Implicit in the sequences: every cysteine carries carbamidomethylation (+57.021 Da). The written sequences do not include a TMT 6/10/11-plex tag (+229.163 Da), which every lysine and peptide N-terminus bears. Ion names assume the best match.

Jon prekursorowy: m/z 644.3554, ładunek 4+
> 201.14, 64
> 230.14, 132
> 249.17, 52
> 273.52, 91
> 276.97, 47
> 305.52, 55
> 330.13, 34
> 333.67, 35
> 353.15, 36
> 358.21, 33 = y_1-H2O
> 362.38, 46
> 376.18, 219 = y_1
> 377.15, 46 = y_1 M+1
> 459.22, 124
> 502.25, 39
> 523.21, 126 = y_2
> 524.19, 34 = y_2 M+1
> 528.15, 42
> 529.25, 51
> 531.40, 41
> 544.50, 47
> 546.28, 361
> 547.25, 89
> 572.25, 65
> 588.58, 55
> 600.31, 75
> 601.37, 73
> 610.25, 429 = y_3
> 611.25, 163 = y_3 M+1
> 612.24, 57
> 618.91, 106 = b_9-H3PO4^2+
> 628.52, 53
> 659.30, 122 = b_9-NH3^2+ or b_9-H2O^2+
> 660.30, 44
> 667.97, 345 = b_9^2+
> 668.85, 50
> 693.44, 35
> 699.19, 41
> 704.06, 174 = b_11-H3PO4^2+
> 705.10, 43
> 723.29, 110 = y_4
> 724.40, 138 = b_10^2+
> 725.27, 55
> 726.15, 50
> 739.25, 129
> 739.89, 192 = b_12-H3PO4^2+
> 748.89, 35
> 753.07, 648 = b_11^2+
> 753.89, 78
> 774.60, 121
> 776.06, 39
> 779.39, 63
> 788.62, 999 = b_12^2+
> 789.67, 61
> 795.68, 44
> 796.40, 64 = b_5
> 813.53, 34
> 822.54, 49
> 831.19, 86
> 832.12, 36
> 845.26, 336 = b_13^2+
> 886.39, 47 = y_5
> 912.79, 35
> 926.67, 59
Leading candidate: SIRLPET(ph)IDLGALYLSM(ox)K (confidence 0.80); alternatively S(ph)IRLPETIDLGALYLSM(ox)K (confidence 0.20)
The site of the modification is ambiguous.
Organism: Homo sapiens; Neutral mass: 2573.392 Da

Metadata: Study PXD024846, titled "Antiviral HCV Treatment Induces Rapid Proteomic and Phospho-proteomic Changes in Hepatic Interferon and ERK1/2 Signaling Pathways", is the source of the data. Organism: Homo sapiens. Experimental condition: material: liver biopsy; clinical group: chronic hepatitis C virus infection; treatment: before and after direct-acting antiviral therapy mixed in TMT plex. The mass spectrometer was Orbitrap Fusion. Fragment tolerance: 0.5 m/z.